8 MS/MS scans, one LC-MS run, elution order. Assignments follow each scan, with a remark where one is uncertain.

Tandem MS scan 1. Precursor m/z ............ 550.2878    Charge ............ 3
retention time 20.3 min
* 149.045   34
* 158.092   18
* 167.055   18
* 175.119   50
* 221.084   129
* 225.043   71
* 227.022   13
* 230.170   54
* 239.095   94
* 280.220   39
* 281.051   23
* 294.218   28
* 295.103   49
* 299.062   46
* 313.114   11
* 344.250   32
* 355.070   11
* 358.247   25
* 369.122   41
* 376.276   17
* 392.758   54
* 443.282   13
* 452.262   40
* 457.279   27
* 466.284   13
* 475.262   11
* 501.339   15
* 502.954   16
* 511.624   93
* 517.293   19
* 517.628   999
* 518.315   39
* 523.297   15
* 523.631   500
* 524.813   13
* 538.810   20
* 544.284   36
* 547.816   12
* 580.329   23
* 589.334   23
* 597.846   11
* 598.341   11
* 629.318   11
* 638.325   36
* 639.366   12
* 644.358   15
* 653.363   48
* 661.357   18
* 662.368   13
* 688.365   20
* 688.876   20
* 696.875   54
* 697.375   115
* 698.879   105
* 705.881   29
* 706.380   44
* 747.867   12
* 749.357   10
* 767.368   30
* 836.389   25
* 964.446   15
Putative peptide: (tmt)-K(tmt)QS(ph)EYTQAR
Match probability: 99%
Modifications: a TMT 6/10/11-plex tag on the N-terminus, a TMT 6/10/11-plex tag on K1 and phosphorylation on S3
Elemental formula: C62[13C]8H116N17[15N]2O24P
Protein: Isoform 2 of Sarcalumenin (Srl, Q7TQ48-1)
Specificity: one end was not made by the enzyme
Order taken from the database: T6-A8
Fragment matches: 158.092 -> y1-NH3, 175.119 -> y1, 230.170 -> whole tag, 294.218 -> b1++, 358.247 -> b2++, 392.758 -> b3-H3PO4++, 457.279 -> b4-H3PO4++, 475.262 -> y4, 517.628 -> prec-H3PO4+++, 538.810 -> b5-H3PO4++, 544.284 -> prec-H2O+++, 589.334 -> b6-H3PO4++, 629.318 -> b6-H2O++, 638.325 -> y5, 653.363 -> b7-H3PO4++, 688.876 -> b8-H3PO4++, 749.357 -> y6-H2O, 767.368 -> y6, 836.389 -> y7-H3PO4, 964.446 -> y8-H3PO4

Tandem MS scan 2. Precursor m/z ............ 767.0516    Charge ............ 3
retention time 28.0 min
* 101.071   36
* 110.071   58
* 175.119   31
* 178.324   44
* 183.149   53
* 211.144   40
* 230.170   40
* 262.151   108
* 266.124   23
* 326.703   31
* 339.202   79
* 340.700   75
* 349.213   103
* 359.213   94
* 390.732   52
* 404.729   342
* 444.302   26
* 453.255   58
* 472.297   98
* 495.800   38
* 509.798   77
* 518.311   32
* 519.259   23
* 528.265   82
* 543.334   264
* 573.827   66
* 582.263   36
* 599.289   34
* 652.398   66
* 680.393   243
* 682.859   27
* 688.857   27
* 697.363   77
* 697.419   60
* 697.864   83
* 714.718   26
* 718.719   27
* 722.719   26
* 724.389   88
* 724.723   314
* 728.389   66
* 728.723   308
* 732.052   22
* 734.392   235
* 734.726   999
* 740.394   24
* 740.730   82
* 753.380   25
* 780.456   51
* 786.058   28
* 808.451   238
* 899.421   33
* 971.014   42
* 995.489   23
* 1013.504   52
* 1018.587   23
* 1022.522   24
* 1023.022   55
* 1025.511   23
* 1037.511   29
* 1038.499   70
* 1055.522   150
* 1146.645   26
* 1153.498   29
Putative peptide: (tmt)-EIAHQPLQPTGPSS(ph)RESR
Match probability: 40%
Other candidates: (tmt)-EIAHQPLQPTGPS(ph)SRESR [35%]; (tmt)-EIAHQPLQPT(ph)GPSSRESR [15%]
The site of the modification is ambiguous.
Protein: Histidine-rich calcium-binding protein (Hrc, Q9WVE4)
Fragment matches, taking the likeliest candidate: 101.071 -> Imm-Q, 110.071 -> Imm-H, 175.119 -> y1, 183.149 -> internal PL-CO, 211.144 -> internal PL, 230.170 -> whole tag, 262.151 -> y2, 266.124 -> internal HQ, 339.202 -> internal QPL, 340.700 -> b4++, 359.213 -> b1, 404.729 -> b5++, 444.302 -> a2, 453.255 -> b6++, 472.297 -> b2, 509.798 -> b7++, 528.265 -> y10-H3PO4++, 543.334 -> b3, 573.827 -> b8++, 652.398 -> a4, 680.393 -> b4, 697.363 -> y13-H3PO4++, 697.864 -> y13-H3PO4++ isotope, 734.392 -> prec-H3PO4+++, 780.456 -> a5, 808.451 -> b5, 1018.587 -> b7, 1055.522 -> y10-H3PO4, 1146.645 -> b8, 1153.498 -> y10

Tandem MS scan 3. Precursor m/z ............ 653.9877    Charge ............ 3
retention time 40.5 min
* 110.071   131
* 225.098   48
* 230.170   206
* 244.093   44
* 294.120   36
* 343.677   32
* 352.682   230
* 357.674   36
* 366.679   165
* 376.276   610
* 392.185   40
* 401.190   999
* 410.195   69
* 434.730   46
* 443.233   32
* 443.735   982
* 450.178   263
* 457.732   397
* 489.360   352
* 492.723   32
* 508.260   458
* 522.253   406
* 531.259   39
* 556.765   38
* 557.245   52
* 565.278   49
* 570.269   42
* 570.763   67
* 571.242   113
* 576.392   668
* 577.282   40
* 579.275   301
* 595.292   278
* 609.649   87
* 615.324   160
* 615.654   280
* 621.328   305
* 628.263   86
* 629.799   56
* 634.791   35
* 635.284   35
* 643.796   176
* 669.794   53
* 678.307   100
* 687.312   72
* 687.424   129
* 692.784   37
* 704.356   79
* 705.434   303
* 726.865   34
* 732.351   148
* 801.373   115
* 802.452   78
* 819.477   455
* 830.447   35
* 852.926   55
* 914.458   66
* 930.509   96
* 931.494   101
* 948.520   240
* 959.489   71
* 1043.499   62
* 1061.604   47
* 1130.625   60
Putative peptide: (tmt)-YN(deam)S(ph)HSLENESIK(tmt)
Match probability: 90%
Modifications: a TMT 6/10/11-plex tag on the N-terminus, deamidation on N2, phosphorylation on S3 and a TMT 6/10/11-plex tag on K12
Elemental formula: C76[13C]8H133N18[15N]2O31P
Order taken from the database: Y1-N2, S3-S5
Fragment matches: 110.071 -> Imm-H, 225.098 -> internal HS, 230.170 -> whole tag, 244.093 -> internal EN, 357.674 -> b4-H3PO4++, 376.276 -> y1, 401.190 -> b5-H3PO4++, 450.178 -> b5++, 457.732 -> b6-H3PO4++, 489.360 -> y2, 508.260 -> b2, 522.253 -> b7-H3PO4++, 571.242 -> b7++, 576.392 -> y3, 577.282 -> b3-H3PO4, 579.275 -> b8-H3PO4++, 621.328 -> prec-H3PO4+++, 628.263 -> b8++, 643.796 -> b9-H3PO4++, 687.312 -> b10-H3PO4++, 687.424 -> y4-H2O, 692.784 -> b9++, 705.434 -> y4, 801.373 -> b5-H3PO4, 802.452 -> y5-NH3, 819.477 -> y5, 914.458 -> b6-H3PO4, 930.509 -> y6-H2O, 931.494 -> y6-NH3, 948.520 -> y6, 1043.499 -> b7-H3PO4, 1061.604 -> y7, 1130.625 -> y8-H2O

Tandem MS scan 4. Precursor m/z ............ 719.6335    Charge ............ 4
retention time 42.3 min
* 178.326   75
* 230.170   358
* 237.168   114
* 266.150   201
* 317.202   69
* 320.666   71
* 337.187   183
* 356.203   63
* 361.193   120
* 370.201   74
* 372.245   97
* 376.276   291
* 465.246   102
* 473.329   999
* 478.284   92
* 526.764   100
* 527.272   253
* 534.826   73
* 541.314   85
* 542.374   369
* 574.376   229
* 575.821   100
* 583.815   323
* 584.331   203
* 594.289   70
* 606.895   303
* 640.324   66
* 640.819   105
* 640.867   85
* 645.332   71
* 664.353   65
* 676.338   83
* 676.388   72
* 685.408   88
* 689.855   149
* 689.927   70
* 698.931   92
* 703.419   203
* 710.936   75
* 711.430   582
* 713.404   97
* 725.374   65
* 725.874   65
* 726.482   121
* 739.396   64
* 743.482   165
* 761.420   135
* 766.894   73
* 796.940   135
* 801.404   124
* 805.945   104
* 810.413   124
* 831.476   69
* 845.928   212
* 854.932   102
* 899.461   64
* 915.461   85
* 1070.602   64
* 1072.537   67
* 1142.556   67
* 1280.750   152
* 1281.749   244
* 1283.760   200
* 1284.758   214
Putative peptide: (tmt)-SK(tmt)S(ph)PDLPN(deam)ATSAPPAAQETPK(tmt)
Match probability: 90%
Modifications: a TMT 6/10/11-plex tag on the N-terminus, a TMT 6/10/11-plex tag on K2, phosphorylation on S3, deamidation on N8 and a TMT 6/10/11-plex tag on K21
Elemental formula: C114[13C]12H207N27[15N]3O43P
Protein: Protein phosphatase 1J (Ppm1j, Q149T7)
Order taken from the database: K2-D5, P7-N8, T10-A12, P14-A16
Fragment matches: 230.170 -> whole tag, 237.168 -> y2++, 266.150 -> internal APP, 317.202 -> b1, 337.187 -> internal APPA, 372.245 -> b3-H3PO4++, 376.276 -> y1, 465.246 -> internal PPAAQ, 473.329 -> y2, 478.284 -> b5-H3PO4++, 527.272 -> b5++, 534.826 -> b6-H3PO4++, 574.376 -> y3, 575.821 -> y9-NH3++, 583.815 -> b6++, 584.331 -> y9++, 594.289 -> internal PPAAQE, 640.867 -> b8-H3PO4++, 676.388 -> b9-H3PO4++, 685.408 -> y4-H2O, 689.855 -> b8++, 703.419 -> y4, 725.374 -> b9++, 725.874 -> b9++ isotope, 743.482 -> b3-H3PO4, 766.894 -> b10-H2O++, 805.945 -> b12-H3PO4++, 810.413 -> b11-H2O++, 831.476 -> y5, 845.928 -> b12-H2O++, 854.932 -> b12++, 1070.602 -> y8, 1142.556 -> b18-H2O++

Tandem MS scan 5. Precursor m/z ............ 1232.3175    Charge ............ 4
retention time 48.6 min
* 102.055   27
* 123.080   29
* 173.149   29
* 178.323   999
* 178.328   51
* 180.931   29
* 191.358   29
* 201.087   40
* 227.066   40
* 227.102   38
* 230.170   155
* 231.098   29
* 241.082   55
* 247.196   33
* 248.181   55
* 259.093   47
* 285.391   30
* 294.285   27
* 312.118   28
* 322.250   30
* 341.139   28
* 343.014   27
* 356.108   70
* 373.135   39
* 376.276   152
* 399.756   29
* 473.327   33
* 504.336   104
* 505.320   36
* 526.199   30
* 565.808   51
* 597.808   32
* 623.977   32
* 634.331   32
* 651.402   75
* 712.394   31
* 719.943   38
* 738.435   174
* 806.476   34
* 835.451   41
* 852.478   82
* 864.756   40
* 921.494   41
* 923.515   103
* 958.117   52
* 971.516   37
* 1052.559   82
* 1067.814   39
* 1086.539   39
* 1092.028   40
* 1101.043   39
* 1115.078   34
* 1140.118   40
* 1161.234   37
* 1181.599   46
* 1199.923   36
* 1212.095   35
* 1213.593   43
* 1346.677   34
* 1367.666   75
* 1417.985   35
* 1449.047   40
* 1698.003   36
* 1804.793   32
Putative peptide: (tmt)-M(ox)SEK(tmt)EDQVQRTSEEEPEPSVS(ph)ENEEVDAEEANSFQK(tmt) with an M+2 precursor
Match probability: 30%
Other candidates: (tmt)-M(ox)SEK(tmt)EDQVQRTSEEEPEPS(ph)VSENEEVDAEEANSFQK(tmt) with an M+2 precursor [25%]; (tmt)-M(ox)SEK(tmt)EDQVQRTS(ph)EEEPEPSVSENEEVDAEEANSFQK(tmt) with an M+2 precursor [20%]; (tmt)-M(ox)SEK(tmt)EDQVQRT(ph)SEEEPEPSVSENEEVDAEEANSFQK(tmt) with an M+2 precursor [10%]
The site of the modification is ambiguous.
Protein: Beta-taxilin (Txlnb, Q8VBT1)
Fragment matches, taking the likeliest candidate: 102.055 -> Imm-E, 230.170 -> whole tag, 373.135 -> internal EDQ, 376.276 -> y1, 504.336 -> y2, 597.808 -> b6++, 651.402 -> y3, 738.435 -> y4, 835.451 -> y5-NH3, 852.478 -> y5, 923.515 -> y6, 1052.559 -> y7, 1181.599 -> y8, 1367.666 -> y10

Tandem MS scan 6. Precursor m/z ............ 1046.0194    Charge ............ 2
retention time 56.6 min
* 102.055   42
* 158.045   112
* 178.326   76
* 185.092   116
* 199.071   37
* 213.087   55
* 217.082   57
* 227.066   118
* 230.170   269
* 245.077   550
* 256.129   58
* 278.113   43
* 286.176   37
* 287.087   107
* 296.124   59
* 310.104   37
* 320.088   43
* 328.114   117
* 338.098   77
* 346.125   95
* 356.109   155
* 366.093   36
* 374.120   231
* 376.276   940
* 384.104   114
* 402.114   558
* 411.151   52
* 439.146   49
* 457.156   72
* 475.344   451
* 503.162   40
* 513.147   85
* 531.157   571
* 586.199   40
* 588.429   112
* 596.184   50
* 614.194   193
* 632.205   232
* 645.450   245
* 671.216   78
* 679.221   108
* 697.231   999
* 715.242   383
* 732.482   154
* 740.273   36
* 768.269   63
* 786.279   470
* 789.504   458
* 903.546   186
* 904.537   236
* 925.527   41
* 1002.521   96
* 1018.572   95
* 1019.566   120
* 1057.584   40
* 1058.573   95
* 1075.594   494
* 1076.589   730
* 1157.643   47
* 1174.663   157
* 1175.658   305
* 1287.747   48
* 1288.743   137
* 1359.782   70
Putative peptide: (tmt)-ETT(ph)ALVC(mmts)DNGSGLVK(tmt)
Match probability: 80%
Other candidates: (tmt)-ET(ph)TALVC(mmts)DNGSGLVK(tmt) [20%]
The site of the modification is ambiguous.
Fragment matches, taking the likeliest candidate: 102.055 -> Imm-E, 230.170 -> whole tag, 376.276 -> y1, 475.344 -> y2, 588.429 -> y3, 645.450 -> y4, 732.482 -> y5, 789.504 -> y6, 903.546 -> y7, 1018.572 -> y8

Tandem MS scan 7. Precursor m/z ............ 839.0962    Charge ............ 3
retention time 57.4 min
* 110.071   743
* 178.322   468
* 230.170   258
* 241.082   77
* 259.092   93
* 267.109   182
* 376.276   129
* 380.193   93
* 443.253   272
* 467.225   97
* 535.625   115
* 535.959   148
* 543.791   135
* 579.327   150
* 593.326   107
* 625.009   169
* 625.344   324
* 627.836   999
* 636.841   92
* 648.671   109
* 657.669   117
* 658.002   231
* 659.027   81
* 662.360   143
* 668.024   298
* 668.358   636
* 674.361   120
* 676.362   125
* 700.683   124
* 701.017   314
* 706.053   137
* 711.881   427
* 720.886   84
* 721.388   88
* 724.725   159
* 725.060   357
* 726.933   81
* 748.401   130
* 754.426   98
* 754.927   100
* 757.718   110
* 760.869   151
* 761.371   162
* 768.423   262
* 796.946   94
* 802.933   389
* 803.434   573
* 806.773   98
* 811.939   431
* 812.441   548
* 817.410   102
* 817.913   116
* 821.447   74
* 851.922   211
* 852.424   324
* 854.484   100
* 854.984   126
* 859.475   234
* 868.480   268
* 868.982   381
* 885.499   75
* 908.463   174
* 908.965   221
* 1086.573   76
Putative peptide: (tmt)-SVRPTDSNVS(ph)PAISIHEIGAVG
Match probability: 85%
Modifications: a TMT 6/10/11-plex tag on the N-terminus and phosphorylation on S10
Elemental formula: C102[13C]4H177N29[15N]O38P
Protein: Phosphorylase b kinase regulatory subunit alpha, skeletal muscle isoform (Phka1, P18826)
Specificity: one end was not made by the enzyme
Order taken from the database: S1-D6, S7-N8, S10-A12, S14-G22
Fragment matches: 110.071 -> Imm-H, 230.170 -> whole tag, 380.193 -> internal IHE, 443.253 -> b6++, 467.225 -> internal SIHE, 543.791 -> b8++, 593.326 -> b9++, 627.836 -> b10-H3PO4++, 676.362 -> b11-H3PO4++, 711.881 -> b12-H3PO4++, 760.869 -> b12++, 761.371 -> b12++ isotope, 768.423 -> b13-H3PO4++, 811.939 -> b14-H3PO4++, 812.441 -> b14-H3PO4++ isotope, 817.410 -> b13++, 817.913 -> b13++ isotope, 851.922 -> b14-H2O++, 852.424 -> b14-H2O++ isotope, 868.480 -> b6-NH3, 885.499 -> b6, 908.463 -> b15-H2O++, 908.965 -> b15-H2O++ isotope, 1086.573 -> b8

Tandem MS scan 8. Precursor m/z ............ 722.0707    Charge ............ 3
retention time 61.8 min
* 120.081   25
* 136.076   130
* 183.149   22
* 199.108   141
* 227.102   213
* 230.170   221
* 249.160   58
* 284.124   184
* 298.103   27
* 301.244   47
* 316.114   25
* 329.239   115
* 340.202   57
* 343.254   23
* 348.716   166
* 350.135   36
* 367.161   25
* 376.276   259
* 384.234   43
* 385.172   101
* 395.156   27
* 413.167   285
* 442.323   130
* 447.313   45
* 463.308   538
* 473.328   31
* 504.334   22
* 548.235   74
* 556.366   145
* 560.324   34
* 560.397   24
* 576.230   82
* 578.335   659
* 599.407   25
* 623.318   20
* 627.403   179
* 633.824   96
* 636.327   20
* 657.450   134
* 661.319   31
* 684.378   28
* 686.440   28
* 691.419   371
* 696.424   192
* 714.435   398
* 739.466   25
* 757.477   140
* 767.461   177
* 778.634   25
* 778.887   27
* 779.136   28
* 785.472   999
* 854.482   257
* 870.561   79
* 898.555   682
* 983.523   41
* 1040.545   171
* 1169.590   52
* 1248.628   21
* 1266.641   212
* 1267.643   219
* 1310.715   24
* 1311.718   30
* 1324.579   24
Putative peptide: (tmt)-VLNASAIPEGQ(deam)YIDSK(tmt)
Match probability: 99%
Modifications: a TMT 6/10/11-plex tag on the N-terminus, deamidation on Q11 and a TMT 6/10/11-plex tag on K16
Elemental formula: C91[13C]8H160N20[15N]2O31
Protein: Myosin-2 (Myh2, G3UW82)
Order taken from the database: none
Fragment matches: 136.076 -> Imm-Y, 199.108 -> internal PE-CO, 227.102 -> internal PE, 230.170 -> whole tag, 284.124 -> internal PEG, 298.103 -> internal EGQ(deam)-H2O, 301.244 -> a1, 316.114 -> internal EGQ(deam), 329.239 -> b1, 350.135 -> internal GQ(deam)Y, 376.276 -> y1, 413.167 -> internal PEGQ(deam), 442.323 -> b2, 463.308 -> y2, 556.366 -> b3, 560.324 -> y3-H2O, 576.230 -> internal PEGQ(deam)Y, 578.335 -> y3, 599.407 -> a4, 627.403 -> b4, 633.824 -> y9++, 686.440 -> a5, 691.419 -> y4, 696.424 -> b5-H2O, 714.435 -> b5, 757.477 -> a6, 767.461 -> b6-H2O, 785.472 -> b6, 854.482 -> y5, 870.561 -> a7, 898.555 -> b7, 983.523 -> y6, 1040.545 -> y7, 1169.590 -> y8, 1248.628 -> y9-H2O, 1266.641 -> y9, 1267.643 -> y9 isotope, 1310.715 -> b11, 1311.718 -> b11 isotope

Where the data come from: Organism: Mus musculus. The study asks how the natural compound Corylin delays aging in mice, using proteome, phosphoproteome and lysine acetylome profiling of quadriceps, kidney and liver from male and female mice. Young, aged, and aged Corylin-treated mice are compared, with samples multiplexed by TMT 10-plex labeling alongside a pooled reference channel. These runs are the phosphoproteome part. The sample: strain: C57BL/6J; material: quadriceps muscle; extract: TiO2 phosphopeptide enrichment (acetyl-lysine flow-through); sex: male; mixed groups: young, aged, aged + Corylin, pooled reference. Enzyme: trypsin. Which instrument? Orbitrap Fusion Lumos.